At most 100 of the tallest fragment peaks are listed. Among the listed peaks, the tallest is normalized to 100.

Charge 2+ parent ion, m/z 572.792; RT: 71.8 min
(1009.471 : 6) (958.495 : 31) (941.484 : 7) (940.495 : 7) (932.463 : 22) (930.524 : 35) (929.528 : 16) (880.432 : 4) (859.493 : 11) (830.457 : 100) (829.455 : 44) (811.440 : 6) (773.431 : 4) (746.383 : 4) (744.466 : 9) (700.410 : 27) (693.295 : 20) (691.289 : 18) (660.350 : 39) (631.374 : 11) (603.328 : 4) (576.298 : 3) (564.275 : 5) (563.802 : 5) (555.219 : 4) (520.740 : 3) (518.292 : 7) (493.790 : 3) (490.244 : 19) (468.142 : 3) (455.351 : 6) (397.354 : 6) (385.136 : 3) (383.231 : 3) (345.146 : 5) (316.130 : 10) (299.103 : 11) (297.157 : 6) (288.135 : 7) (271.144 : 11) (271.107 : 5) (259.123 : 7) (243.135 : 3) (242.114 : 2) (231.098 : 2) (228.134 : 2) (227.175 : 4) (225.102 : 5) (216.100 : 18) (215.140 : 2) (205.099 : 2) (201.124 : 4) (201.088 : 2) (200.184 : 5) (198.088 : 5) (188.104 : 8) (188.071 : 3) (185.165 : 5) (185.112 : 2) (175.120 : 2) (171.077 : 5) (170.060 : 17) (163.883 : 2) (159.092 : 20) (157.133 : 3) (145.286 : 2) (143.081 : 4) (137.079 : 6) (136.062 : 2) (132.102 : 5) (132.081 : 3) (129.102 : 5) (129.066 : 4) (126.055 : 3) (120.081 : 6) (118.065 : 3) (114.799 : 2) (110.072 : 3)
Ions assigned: y1+ +W = 205.099; y3+ +RE = 490.244; y4+ +L = 603.328; y6+ +GL = 773.431; y7+ +G = 830.457; b8+ = 811.440; b9+ +E = 940.495; y2-H2O+ = 316.130; a2+ = 216.100; prec-NH3++ = 564.275; internal GGL = 228.134; imm(W) = 159.092
What it could be:
1. QDAGGLLREW 0.90
2. WEEGNGRIAL 0.05
Another sequence also explains some of the peaks.
Matched intensity: 27% | Bonds covered: 6 of 9 | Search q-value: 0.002 | Organism: Homo sapiens | Measured neutral mass: 1143.569 Da | Order taken from the database: Q1-A3, G5-L6

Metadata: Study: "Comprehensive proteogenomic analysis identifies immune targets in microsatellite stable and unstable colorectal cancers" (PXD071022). Sample from Homo sapiens. Recorded for this sample: material: primary tumor tissue (colon); clinical group: colorectal adenocarcinoma; extract: HLA class I peptides (W6/32 immunoprecipitation). No protease was used to prepare these peptides. Instrument used: Orbitrap Ascend.